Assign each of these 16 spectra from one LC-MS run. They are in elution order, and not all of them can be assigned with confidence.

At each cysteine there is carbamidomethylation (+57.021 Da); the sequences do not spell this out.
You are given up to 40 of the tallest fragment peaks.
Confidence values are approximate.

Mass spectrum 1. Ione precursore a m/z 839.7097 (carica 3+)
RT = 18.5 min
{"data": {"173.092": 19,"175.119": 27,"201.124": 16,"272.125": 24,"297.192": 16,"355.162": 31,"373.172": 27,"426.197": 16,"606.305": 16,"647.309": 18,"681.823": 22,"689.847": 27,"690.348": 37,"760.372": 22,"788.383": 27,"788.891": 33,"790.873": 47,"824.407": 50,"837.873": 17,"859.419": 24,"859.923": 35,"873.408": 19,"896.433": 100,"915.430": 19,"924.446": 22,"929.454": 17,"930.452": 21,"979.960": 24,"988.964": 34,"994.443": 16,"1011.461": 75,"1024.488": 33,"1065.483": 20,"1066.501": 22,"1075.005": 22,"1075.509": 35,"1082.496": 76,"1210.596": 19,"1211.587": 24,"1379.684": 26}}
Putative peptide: GDVTAEEAAGAS[+79.9663]PAKAN[+0.9840]GQENGHVR
Estimated confidence: 80%
Neutral mass: 2516.107 Da
Ion assignments: 173.09 internal-TA | 175.12 y1 | 201.12 internal-VT | 272.13 b3 | 297.19 internal-PAK | 355.16 b4-H2O | 373.17 b4 | 426.20 b5-H2O | 689.85 y13(2+) | 690.35 y13(2+) iso1 | 788.38 y16-H3PO4(2+) | 788.89 y16-H3PO4(2+) iso1 | 859.42 y18-H3PO4(2+) | 859.92 y18-H3PO4(2+) iso1 | 896.43 y8 | 994.44 y9-NH3 | 1011.46 y9 | 1082.50 y10 | 1210.60 y11

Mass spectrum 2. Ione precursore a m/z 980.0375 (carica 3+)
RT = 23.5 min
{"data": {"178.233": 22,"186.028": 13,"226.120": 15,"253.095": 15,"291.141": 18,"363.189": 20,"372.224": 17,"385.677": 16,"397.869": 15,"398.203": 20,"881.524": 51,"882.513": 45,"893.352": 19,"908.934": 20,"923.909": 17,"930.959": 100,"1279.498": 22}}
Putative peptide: SGDET[+79.9663]PGS[+79.9663]EAPGDKAVEEQGDDQDSEK at M+1
Estimated confidence: 25%
Lower-ranked matches: S[+79.9663]GDET[+79.9663]PGSEAPGDKAVEEQGDDQDSEK at M+1 (prob. 25%); S[+79.9663]GDETPGS[+79.9663]EAPGDKAVEEQGDDQDSEK at M+1 (prob. 5%)
Too few site-determining ions to place the modification firmly.
Neutral mass: 2937.091 Da (M+1 peak)
Ion assignments, assuming the first: 363.19 y3 | 893.35 y8 | 923.91 y17(2+) | 1279.50 y11

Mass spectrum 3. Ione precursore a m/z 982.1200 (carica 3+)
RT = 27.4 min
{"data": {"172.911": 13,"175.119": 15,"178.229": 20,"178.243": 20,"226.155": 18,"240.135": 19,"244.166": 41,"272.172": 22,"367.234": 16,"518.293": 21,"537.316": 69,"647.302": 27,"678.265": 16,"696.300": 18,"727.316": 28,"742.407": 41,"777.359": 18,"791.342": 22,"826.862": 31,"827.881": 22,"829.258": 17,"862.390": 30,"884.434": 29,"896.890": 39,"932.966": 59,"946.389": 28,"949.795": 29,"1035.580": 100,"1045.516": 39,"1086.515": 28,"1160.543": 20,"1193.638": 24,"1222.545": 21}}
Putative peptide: GAS[+79.9663]PNRSTSASSHACQAASPPVPAAASTPK at M+1
Estimated confidence: 45%
Lower-ranked matches: GASPNRS[+79.9663]TSASSHACQAASPPVPAAASTPK at M+1 (prob. 10%); GASPNRSTS[+79.9663]ASSHACQAASPPVPAAASTPK at M+1 (prob. 10%); GASPNRSTSASS[+79.9663]HACQAASPPVPAAASTPK at M+1 (prob. 10%)
Too few site-determining ions to place the modification firmly.
Neutral mass: 2943.338 Da (M+1 peak)
Ion assignments, assuming the first: 226.16 y2-H2O | 240.14 internal-PAA | 244.17 y2 | 518.29 y11(2+) | 647.30 b14-H3PO4(2+) | 696.30 b14(2+) | 727.32 b15-H3PO4(2+) | 742.41 y8 | 791.34 b16-H3PO4(2+) | 826.86 b17-H3PO4(2+) | 862.39 b18-H3PO4(2+) | 1035.58 y11 | 1193.64 y13 | 1222.55 b13-H3PO4

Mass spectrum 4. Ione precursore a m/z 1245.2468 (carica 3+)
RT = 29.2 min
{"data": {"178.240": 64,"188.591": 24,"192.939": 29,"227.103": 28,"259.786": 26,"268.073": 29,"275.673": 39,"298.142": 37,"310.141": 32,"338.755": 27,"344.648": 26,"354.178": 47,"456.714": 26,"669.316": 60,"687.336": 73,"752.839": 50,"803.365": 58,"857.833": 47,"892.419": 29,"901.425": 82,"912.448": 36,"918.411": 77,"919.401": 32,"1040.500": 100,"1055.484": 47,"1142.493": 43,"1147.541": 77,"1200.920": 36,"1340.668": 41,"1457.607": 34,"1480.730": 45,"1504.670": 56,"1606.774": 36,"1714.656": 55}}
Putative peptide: KAQEETPQQPEAAAAVTT[+79.9663]PVTPAGHSHPETNSNEK at M+1
Estimated confidence: 60%
Lower-ranked matches: KAQEETPQQPEAAAAVT[+79.9663]TPVTPAGHSHPETNSNEK at M+1 (prob. 15%); KAQEETPQQPEAAAAVTTPVT[+79.9663]PAGHSHPETNSNEK at M+1 (prob. 10%)
Too few site-determining ions to place the modification firmly.
Neutral mass: 3732.719 Da (M+1 peak)
Ion assignments, assuming the first: 227.10 internal-PE | 354.18 internal-PQQ | 669.32 b12(2+) | 687.34 b6 | 752.84 y14(2+) | 803.37 y15(2+) | 892.42 y17-H2O(2+) | 901.43 y17(2+) | 912.45 b8 | 918.41 y8 | 1040.50 b9 | 1055.48 y9 | 1142.49 y10 | 1504.67 y14

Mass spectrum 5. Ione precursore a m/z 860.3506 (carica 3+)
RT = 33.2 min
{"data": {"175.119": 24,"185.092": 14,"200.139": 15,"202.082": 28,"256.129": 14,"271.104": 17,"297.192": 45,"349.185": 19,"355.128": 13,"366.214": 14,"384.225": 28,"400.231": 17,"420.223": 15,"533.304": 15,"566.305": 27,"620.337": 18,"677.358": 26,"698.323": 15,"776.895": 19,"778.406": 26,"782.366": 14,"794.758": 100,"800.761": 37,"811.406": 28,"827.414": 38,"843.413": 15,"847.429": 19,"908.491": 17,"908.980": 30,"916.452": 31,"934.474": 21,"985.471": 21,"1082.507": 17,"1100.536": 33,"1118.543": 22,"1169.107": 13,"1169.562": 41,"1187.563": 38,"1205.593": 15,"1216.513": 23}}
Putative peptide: SNST[+79.9663]ET[+79.9663]LSPAKSPSSS[+79.9663]TGSIASSR
Estimated confidence: 60%
Lower-ranked matches: SNSTET[+79.9663]LS[+79.9663]PAKSPS[+79.9663]SSTGSIASSR (prob. 10%); SNST[+79.9663]ETLS[+79.9663]PAKSPS[+79.9663]SSTGSIASSR (prob. 5%); SNST[+79.9663]ET[+79.9663]LSPAKSPSS[+79.9663]STGSIASSR (prob. 5%)
Too few site-determining ions to place the modification firmly.
Neutral mass: 2578.030 Da
Ion assignments, assuming the first: 175.12 y1 | 202.08 b2 | 256.13 internal-SPA | 271.10 b3-H2O | 297.19 internal-PAK | 349.19 y3 | 384.23 internal-SPAK | 420.22 y4 | 533.30 y5 | 620.34 y6 | 677.36 y7 | 778.41 y8 | 847.43 y9-H3PO4 | 1118.54 y12-H3PO4 | 1216.51 y12

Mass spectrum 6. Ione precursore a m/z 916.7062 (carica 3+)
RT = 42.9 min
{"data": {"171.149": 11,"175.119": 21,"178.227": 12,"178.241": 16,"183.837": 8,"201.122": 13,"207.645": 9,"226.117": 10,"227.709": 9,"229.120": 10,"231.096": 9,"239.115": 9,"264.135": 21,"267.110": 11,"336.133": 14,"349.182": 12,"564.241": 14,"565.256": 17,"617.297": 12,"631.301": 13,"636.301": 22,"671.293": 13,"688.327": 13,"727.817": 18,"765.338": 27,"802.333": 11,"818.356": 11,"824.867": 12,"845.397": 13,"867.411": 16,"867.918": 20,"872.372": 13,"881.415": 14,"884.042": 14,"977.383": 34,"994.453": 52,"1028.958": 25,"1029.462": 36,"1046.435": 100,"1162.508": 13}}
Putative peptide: VEEHS[+79.9663]PLERDSLMPS[+79.9663]DEASESSR at M+1
Estimated confidence: 98%
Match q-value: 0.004
Neutral mass: 2747.097 Da (M+1 peak)
Ion assignments: 175.12 y1 | 201.12 a2 | 229.12 b2 | 239.12 internal-EH-CO | 267.11 internal-EH | 349.18 y3 | 564.24 b5-H3PO4 | 565.26 y5 | 631.30 b11-H3PO4(2+) | 636.30 y6 | 727.82 b12-H2O(2+) | 765.34 y7 | 802.33 b13(2+) | 824.87 y15-H3PO4(2+) | 872.37 b7 | 994.45 y18-H3PO4(2+) | 1046.44 y10-H3PO4

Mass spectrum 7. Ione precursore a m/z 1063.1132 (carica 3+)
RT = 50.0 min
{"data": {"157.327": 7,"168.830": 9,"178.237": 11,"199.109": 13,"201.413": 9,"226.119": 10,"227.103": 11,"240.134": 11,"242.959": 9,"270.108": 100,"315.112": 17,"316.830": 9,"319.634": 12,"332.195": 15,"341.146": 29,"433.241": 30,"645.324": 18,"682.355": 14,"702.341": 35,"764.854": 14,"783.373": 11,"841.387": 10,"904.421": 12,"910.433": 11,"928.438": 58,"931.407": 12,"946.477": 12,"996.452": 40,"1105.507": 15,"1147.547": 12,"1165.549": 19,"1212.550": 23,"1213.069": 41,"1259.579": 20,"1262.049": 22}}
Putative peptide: EPAPGDPGCGPEELRPPS[+79.9663]PAS[+79.9663]PEGPDTGQK at M+1
Estimated confidence: 60%
Neutral mass: 3186.318 Da (M+1 peak)
Ion assignments: 199.11 a2 | 226.12 internal-APG | 227.10 b2 | 270.11 internal-PGD | 315.11 internal-PGC | 332.20 y3 | 341.15 internal-APGD | 433.24 y4 | 645.32 y6 | 702.34 y7 | 910.43 y9-H2O | 928.44 y9 | 1165.55 y12-H3PO4

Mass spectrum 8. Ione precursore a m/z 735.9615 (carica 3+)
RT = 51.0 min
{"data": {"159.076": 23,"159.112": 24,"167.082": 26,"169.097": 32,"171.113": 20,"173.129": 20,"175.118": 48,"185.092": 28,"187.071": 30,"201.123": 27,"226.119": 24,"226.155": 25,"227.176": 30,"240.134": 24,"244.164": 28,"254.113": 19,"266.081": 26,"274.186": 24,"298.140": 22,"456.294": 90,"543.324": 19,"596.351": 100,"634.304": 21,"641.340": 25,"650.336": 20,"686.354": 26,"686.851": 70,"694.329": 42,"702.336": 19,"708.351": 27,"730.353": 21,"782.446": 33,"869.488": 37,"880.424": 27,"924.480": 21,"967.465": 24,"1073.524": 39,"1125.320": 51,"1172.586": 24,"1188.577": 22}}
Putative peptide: DS[+79.9663]SDEHCVDISSVGT[+79.9663]PLAR at M+1
Estimated confidence: 45%
Lower-ranked matches: DSS[+79.9663]DEHCVDISSVGT[+79.9663]PLAR at M+1 (prob. 45%)
Too few site-determining ions to place the modification firmly.
Neutral mass: 2204.863 Da (M+1 peak)
Ion assignments, assuming the first: 175.12 y1 | 456.29 y4 | 596.35 y6-H3PO4 | 694.33 y6 | 782.45 y8-H3PO4 | 869.49 y9-H3PO4 | 880.42 y8 | 967.47 y9 | 1125.32 b9

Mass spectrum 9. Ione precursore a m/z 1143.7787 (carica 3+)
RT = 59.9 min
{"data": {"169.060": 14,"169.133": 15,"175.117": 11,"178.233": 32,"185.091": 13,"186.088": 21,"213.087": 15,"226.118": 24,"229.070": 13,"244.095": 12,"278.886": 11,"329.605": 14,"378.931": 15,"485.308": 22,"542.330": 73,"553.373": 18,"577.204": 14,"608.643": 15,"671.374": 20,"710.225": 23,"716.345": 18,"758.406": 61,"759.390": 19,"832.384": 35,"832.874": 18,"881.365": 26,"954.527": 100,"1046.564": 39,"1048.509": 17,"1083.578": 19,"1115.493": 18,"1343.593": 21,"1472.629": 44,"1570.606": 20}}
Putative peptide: GQMT[+79.9663]EDIRSDVEEPDS[+79.9663]S[+79.9663]DDEPVSEGPQLK
Estimated confidence: 50%
Lower-ranked matches: GQMTEDIRS[+79.9663]DVEEPDS[+79.9663]S[+79.9663]DDEPVSEGPQLK (prob. 35%)
Too few site-determining ions to place the modification firmly.
Neutral mass: 3428.314 Da
Ion assignments, assuming the first: 169.06 b2-NH3 | 185.09 internal-PD-CO | 186.09 b2 | 213.09 internal-PD | 226.12 internal-PQ | 485.31 y4 | 542.33 y5 | 671.37 y6 | 758.41 y7 | 881.37 y16-H3PO4(2+) | 954.53 y9 | 1083.58 y10 | 1343.59 b12-H3PO4 | 1472.63 b13-H3PO4 | 1570.61 b13

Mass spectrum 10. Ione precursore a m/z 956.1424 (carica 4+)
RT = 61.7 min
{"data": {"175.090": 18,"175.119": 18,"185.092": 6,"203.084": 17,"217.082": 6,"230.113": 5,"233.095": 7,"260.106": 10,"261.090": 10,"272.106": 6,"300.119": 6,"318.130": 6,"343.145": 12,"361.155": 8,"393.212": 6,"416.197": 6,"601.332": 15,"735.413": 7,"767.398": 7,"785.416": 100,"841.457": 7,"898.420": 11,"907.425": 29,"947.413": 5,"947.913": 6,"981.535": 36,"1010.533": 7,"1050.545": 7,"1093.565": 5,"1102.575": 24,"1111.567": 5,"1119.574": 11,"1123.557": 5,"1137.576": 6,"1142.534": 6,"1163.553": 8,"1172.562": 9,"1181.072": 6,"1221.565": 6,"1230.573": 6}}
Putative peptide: MAGTMETS[+79.9663]EMVNGAAEQRTSS[+79.9663]KESS[+79.9663]PVPSPTLDR
Estimated confidence: 10%
Lower-ranked matches: MAGTMETS[+79.9663]EMVNGAAEQRTS[+79.9663]SKESS[+79.9663]PVPSPTLDR (prob. 10%); MAGTMET[+79.9663]SEMVNGAAEQRTSS[+79.9663]KESS[+79.9663]PVPSPTLDR (prob. 5%); MAGTMET[+79.9663]SEMVNGAAEQRTS[+79.9663]SKESS[+79.9663]PVPSPTLDR (prob. 5%)
Too few site-determining ions to place the modification firmly.
Neutral mass: 3820.540 Da
Ion assignments, assuming the first: 175.09 a2 | 175.12 y1 | 185.09 internal-PS | 203.08 b2 | 217.08 internal-ES | 230.11 internal-AGT | 233.10 internal-TM | 260.11 b3 | 261.09 internal-ME | 343.15 b4-H2O | 361.16 b4 | 393.21 y7(2+) | 601.33 y5 | 767.40 y7-H2O | 785.42 y7 | 981.54 y9 | 1050.55 y10-H3PO4 | 1137.58 y11-H3PO4

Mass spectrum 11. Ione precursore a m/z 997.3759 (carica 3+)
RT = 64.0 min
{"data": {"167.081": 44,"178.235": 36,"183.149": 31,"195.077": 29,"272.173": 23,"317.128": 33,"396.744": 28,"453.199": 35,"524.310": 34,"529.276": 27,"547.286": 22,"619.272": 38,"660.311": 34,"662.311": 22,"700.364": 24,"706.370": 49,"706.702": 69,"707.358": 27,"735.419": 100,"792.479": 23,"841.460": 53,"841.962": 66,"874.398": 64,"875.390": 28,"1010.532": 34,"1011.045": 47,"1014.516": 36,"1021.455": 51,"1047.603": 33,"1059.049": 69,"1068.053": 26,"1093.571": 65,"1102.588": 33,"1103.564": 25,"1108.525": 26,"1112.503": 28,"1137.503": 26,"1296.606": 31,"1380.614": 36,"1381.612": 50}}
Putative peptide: MGQAGS[+79.9663]TIS[+79.9663]NS[+79.9663]HAQPFDFPDDSQNAK
Estimated confidence: 20%
Lower-ranked matches: MGQAGS[+79.9663]T[+79.9663]IS[+79.9663]NSHAQPFDFPDDSQNAK (prob. 15%); MGQAGS[+79.9663]T[+79.9663]ISNS[+79.9663]HAQPFDFPDDSQNAK (prob. 10%); MGQAGST[+79.9663]IS[+79.9663]NS[+79.9663]HAQPFDFPDDSQNAK (prob. 10%)
Too few site-determining ions to place the modification firmly.
Neutral mass: 2989.106 Da
Ion assignments, assuming the first: 317.13 b3 | 529.28 y5-H2O | 547.29 y5 | 662.31 y6 | 874.40 y8 | 1021.46 y9 | 1380.61 y12 | 1381.61 y12 iso1

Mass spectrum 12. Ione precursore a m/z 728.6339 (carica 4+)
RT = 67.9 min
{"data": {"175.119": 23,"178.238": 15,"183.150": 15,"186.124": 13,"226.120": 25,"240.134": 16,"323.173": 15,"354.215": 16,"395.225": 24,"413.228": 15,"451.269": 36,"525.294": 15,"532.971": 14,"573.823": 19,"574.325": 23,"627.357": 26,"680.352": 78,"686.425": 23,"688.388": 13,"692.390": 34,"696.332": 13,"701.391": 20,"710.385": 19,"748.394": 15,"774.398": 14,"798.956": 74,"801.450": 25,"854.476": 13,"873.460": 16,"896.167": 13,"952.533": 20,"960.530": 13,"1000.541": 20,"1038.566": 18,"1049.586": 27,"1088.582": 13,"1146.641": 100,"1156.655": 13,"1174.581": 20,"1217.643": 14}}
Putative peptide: GAAGRPLS[+79.9663]PPTTQPPQKPPPSYFAIVR at M+1
Estimated confidence: 85%
Neutral mass: 2910.506 Da (M+1 peak)
Ion assignments: 175.12 y1 | 226.12 internal-QP | 323.17 internal-QPP | 354.22 internal-PQK | 395.23 b9-H3PO4(2+) | 413.23 b5 | 451.27 internal-PPQK | 525.29 y9(2+) | 532.97 y14(3+) | 573.82 y10(2+) | 574.33 y10(2+) iso1 | 692.39 b8-H3PO4 | 798.96 y14(2+) | 854.48 y15-NH3(2+) | 952.53 y8 | 1049.59 y9 | 1088.58 b12-H3PO4 | 1146.64 y10

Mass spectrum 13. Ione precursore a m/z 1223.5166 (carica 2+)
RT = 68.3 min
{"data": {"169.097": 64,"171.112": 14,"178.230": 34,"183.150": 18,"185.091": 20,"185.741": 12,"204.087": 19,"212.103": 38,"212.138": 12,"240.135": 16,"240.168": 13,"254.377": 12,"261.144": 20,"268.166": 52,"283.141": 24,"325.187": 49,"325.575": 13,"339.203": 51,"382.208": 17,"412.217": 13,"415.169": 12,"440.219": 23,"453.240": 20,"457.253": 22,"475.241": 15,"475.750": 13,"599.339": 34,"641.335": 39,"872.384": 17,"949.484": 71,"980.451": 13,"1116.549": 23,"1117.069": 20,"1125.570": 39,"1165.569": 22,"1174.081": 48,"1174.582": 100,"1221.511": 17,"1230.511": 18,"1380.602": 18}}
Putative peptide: EKEAAGGNDS[+79.9663]SGATS[+79.9663]PINPAVALE at M+1
Estimated confidence: 20%
Lower-ranked matches: EKEAAGGNDSS[+79.9663]GATS[+79.9663]PINPAVALE at M+1 (prob. 15%); EKEAAGGNDSSGAT[+79.9663]S[+79.9663]PINPAVALE at M+1 (prob. 10%)
Too few site-determining ions to place the modification firmly.
Neutral mass: 2445.019 Da (M+1 peak)
Ion assignments, assuming the first: 240.14 b2-H2O | 261.14 y2 | 440.22 b4-H2O | 599.34 y6 | 872.38 b9

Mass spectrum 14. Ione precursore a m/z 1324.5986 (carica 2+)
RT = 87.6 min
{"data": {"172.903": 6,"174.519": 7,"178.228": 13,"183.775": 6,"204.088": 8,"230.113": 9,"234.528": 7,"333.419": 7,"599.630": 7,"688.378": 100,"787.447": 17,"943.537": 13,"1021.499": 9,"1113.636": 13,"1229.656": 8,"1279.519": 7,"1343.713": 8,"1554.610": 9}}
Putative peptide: ISDSDIS[+79.9663]DYEVDDGIGVVPPVGYR at M+1
Estimated confidence: 15%
Lower-ranked matches: ISDS[+79.9663]DISDYEVDDGIGVVPPVGYR at M+1 (prob. 15%); IS[+79.9663]DSDISDYEVDDGIGVVPPVGYR at M+1 (prob. 15%); ISDSDISDY[+79.9663]EVDDGIGVVPPVGYR at M+1 (prob. 10%)
Too few site-determining ions to place the modification firmly.
Neutral mass: 2647.183 Da (M+1 peak)
Ion assignments, assuming the first: 688.38 y6 | 787.45 y7 | 943.54 y9 | 1113.64 y11

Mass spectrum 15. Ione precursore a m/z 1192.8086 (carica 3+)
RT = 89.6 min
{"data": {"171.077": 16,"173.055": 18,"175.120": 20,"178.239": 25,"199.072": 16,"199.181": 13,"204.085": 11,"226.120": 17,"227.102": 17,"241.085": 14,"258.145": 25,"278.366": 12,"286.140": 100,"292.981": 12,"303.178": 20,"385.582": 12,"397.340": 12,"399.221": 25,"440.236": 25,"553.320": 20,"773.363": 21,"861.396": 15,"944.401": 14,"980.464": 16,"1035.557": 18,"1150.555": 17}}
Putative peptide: DGLLLDEDEEEEEAAES[+79.9663]EEDDNLS[+79.9663]SVLHQR at M+1
Estimated confidence: 40%
Lower-ranked matches: DGLLLDEDEEEEEAAES[+79.9663]EEDDNLSS[+79.9663]VLHQR at M+1 (prob. 30%); DGLLLDEDEEEEEAAESEEDDNLS[+79.9663]S[+79.9663]VLHQR at M+1 (prob. 15%); DGLLLDEDEEEEEAAES[+79.9663]EEDDN[+0.9840]LS[+79.9663]SVLHQR (prob. 5%)
Neutral mass: 3575.404 Da (M+1 peak)
Ion assignments, assuming the first: 173.06 b2 | 175.12 y1 | 258.15 a3 | 286.14 b3 | 303.18 y2 | 399.22 b4 | 440.24 y3 | 553.32 y4 | 1035.56 y9-H3PO4

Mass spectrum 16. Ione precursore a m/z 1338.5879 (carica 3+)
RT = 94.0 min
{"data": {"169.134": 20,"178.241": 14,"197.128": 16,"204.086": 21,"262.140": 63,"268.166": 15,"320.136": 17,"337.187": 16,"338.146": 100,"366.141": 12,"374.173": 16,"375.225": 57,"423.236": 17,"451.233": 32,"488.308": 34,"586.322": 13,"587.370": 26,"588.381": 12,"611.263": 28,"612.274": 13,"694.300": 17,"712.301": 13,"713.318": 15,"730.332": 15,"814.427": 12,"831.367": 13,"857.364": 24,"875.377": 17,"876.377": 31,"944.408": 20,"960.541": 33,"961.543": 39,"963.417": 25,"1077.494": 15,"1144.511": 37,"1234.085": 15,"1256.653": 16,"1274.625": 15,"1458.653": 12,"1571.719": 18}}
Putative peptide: AEHICTYSLS[+79.9663]PSELPVASVEKDS[+79.9663]PES[+79.9663]PFEVIIDK
Estimated confidence: 40%
Lower-ranked matches: AEHICTYSLS[+79.9663]PSELPVAS[+79.9663]VEKDSPES[+79.9663]PFEVIIDK (prob. 10%); AEHICTYSLS[+79.9663]PS[+79.9663]ELPVASVEKDSPES[+79.9663]PFEVIIDK (prob. 10%); AEHICTYS[+79.9663]LSPSELPVASVEKDS[+79.9663]PES[+79.9663]PFEVIIDK (prob. 10%)
Too few site-determining ions to place the modification firmly.
Neutral mass: 4012.742 Da
Ion assignments, assuming the first: 169.13 internal-PV-CO | 197.13 internal-PV | 262.14 y2 | 268.17 internal-PVA | 320.14 b3-H2O | 338.15 b3 | 374.17 internal-PFE | 375.23 y3 | 423.24 y7-H2O(2+) | 451.23 b4 | 488.31 y4 | 586.32 internal-PFEVI | 587.37 y5 | 611.26 b5 | 694.30 b6-H2O | 712.30 b6 | 857.36 b7-H2O | 875.38 b7 | 944.41 b8-H2O | 960.54 y8 | 961.54 y8 iso1 | 1144.51 b10-H3PO4

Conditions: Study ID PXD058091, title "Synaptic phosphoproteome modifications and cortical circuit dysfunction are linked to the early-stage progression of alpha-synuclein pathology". Biological source: Mus musculus. Recorded for this sample: strain: C57; material: sensorimotor cortex homogenate; treatment: alpha-synuclein preformed fibrils; time: 3 months post-injection; extract: phosphopeptide enrichment (PolyMAC). Cleavage enzyme: trypsin. Acquisition: HCD on Orbitrap Fusion Lumos.